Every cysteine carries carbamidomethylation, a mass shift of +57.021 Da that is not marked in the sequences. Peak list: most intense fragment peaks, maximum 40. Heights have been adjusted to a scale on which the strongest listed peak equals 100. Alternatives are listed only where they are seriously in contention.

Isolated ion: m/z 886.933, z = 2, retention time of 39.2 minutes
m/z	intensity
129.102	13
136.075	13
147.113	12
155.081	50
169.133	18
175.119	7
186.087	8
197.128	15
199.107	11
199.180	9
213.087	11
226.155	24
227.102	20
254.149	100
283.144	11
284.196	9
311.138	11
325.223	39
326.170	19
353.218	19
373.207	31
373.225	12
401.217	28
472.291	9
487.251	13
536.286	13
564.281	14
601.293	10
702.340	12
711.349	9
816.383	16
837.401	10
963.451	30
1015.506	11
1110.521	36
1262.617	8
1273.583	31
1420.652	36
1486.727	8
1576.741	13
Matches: {"VPGVFYFFNTNNPEK": 0.99}
Mods: none
Elemental formula: C85H117N19O23
Share of listed intensity explained: 84%
Backbone bonds with an ion: 13 of 14
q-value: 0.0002
Protein: Amidohydrolase subfamily (COPRO5265_1347, B5YA51)
Location: 336-350
Neutral mass: 1771.851 Da
Marked peaks:
y1-H2O	129.10
immonium Y	136.08
y1	147.11
int. PG	155.08
a2	169.13
b2	197.13
int. PE-CO	199.11
a3	226.16
int. PE	227.10
b3	254.15
int. FY-CO	283.14
int. FY	311.14
a4	325.22
b4	353.22
y3	373.21
int. PGVF	401.22
y4	487.25
int. PGVFY	564.28
y5	601.29
y6	702.34
int. PGVFYF	711.35
y7	816.38
y14++	837.40
y8	963.45
y9	1110.52
y10	1273.58
y11	1420.65
y13	1576.74

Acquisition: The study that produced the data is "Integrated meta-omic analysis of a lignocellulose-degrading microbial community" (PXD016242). Experimental condition: organism: SEM1b microbial consortium (Ruminiclostridium thermocellum, Coprothermobacter proteolyticus, Methanothermobacter thermautotrophicus and others); material: cells from culture; medium: spruce cellulose medium; time: 18 h. For digestion, trypsin was used. Recorded with HCD fragmentation (instrument: Q Exactive).